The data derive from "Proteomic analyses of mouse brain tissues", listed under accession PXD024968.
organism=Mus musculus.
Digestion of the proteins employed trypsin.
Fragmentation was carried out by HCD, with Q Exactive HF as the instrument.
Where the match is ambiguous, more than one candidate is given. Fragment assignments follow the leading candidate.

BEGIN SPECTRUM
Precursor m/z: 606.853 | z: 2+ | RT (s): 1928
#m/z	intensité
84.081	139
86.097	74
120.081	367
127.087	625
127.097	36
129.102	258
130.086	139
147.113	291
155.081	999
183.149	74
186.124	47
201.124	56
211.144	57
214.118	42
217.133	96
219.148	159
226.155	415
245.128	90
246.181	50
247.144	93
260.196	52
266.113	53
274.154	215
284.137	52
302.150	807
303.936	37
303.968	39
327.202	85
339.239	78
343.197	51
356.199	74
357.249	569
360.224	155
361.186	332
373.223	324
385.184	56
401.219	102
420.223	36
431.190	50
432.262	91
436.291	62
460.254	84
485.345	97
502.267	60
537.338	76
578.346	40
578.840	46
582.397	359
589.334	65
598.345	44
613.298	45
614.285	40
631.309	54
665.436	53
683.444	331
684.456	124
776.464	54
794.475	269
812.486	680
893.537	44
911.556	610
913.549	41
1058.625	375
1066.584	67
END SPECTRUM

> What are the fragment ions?
y1 at 147.113; y2 at 260.196; y3 at 357.249; y4 at 485.345; y5 at 582.397; y6 at 683.444; y7 at 812.486; y8 at 911.556; y9 at 1058.625; y10 2+ at 578.346; b2 at 155.081; b3 at 302.150; b4 at 401.219; b6 at 631.309; b10 at 1066.584; y1-H2O at 129.102; y1-NH3 at 130.086; y3-H2O at 339.239; y6-H2O at 665.436; y7-H2O at 794.475; y8-H2O at 893.537; b3-H2O at 284.137; b6-H2O at 613.298; b8-NH3 2+ at 420.223; a2 at 127.087; a3 at 274.154; a4 at 373.223; precursor-NH3 2+ at 598.345; int. PI-CO at 183.149; int. PI at 211.144; int. PF-CO at 217.133; int. FV-CO at 219.148; int. PK at 226.155; int. PF at 245.128; int. FV at 247.144; int. TPK at 327.202; int. PKPI at 436.291; immonium K-NH3 at 84.081; immonium L/I at 86.097; immonium F at 120.081

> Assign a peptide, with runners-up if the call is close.
GPFVETPKPIK - firm

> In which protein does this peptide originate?
Titin (Ttn, A2ASS6), residues 19181 to 19191.

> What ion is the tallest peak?
The ion at m/z 155.081 is b2, corresponding to the first 2 residues (GP), charge 1+.

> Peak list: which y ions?
y1, y2, y3, y4, y5, y6, y7, y8, y9 and y10.